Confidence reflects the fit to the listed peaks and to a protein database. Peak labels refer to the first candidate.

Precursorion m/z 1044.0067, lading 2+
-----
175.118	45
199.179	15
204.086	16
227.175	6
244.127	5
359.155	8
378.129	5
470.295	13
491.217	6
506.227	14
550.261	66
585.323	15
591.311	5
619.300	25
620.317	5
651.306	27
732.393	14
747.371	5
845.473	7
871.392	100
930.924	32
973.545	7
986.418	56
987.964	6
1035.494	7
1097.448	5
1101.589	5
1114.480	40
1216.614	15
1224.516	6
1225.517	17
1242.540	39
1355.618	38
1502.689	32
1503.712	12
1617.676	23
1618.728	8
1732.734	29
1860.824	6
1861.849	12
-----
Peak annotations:
175.118 y1
550.261 y4
651.306 y5
871.392 y7
986.418 y8
1114.480 y9
1242.540 y10
1355.618 y11
1502.689 y12
1732.734 y14
1860.824 y15
930.924 y15^2+
227.175 b2
470.295 b4
585.323 b5
732.393 b6
845.473 b7
1101.589 b9
1216.614 b10
1097.448 y9-NH3
1224.516 y10-H2O
1225.517 y10-NH3
199.179 a2
1035.494 prec-NH3^2+
244.127 int. KD
359.155 int. KDD
378.129 int. DDF
506.227 int. KDDF
Sequence: LIKDDFLQQN(deam)GYTPYDR (99%)
Monoisotopic mass: 2086.0007 Da
Precursor error: -0.9 ppm
Protein's organism: Mus musculus
Order not fixed by the main ion series: G11-Y12, P14-D16

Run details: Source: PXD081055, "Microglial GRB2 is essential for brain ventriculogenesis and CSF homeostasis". The material is from Mus musculus. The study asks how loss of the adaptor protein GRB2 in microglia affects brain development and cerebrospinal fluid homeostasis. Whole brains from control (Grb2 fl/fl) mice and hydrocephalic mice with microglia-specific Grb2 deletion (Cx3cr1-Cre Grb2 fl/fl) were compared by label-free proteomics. The sample: material: whole brain; genotype: wild type (Grb2 fl/fl control). Peptides were produced with trypsin as the protease. The instrument was Q Exactive Plus, and the fragmentation method was HCD.